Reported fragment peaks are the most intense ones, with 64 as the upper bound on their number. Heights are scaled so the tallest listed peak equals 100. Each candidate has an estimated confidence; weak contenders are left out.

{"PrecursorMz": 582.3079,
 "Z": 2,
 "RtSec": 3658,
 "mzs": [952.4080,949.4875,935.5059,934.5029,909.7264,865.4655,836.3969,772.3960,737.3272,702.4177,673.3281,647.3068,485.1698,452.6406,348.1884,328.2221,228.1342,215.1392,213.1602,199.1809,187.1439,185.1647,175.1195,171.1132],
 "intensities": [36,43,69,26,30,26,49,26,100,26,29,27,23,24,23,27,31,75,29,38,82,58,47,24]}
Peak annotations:
| m/z | ion |
|---|---|
| 175.12 | y1+ +R |
| 737.33 | y7+ |
| 836.40 | y8+ +V |
| 949.49 | y9+ +I |
| 215.14 | b2+ +TI |
| 328.22 | b3+ +I |
| 673.33 | y7-CH4SO+ |
| 772.40 | y8-CH4SO+ |
| 187.14 | a2+ |
| 171.11 | internal VA |
| 185.16 | internal IV-CO |
| 213.16 | internal IV |
Hits:
- TIIVASGAM[Oxidation]ER (confidence 90%)
Modified residues: oxidation on M9
Formula: C48H86N14O17S
Intensity explained: 61%
Cleavages seen: 4 of 10
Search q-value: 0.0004
Source protein: Thioredoxin reductase (trxB, O66790)
Protein positions: 115-125
Observed mass: 1162.601 Da
Order not fixed by the main ion series: T1-I2, A5-E10

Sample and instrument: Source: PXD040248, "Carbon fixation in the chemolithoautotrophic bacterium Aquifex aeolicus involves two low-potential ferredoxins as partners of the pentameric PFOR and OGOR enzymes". organism=Aquifex aeolicus. The sample: strain: VF5; material: cells; medium: SME mineral medium with H2/CO2 and thiosulfate; time: late exponential phase; extract: soluble fraction. Cleaved with trypsin. Instrument used: Q Exactive. Fragmentation used: HCD.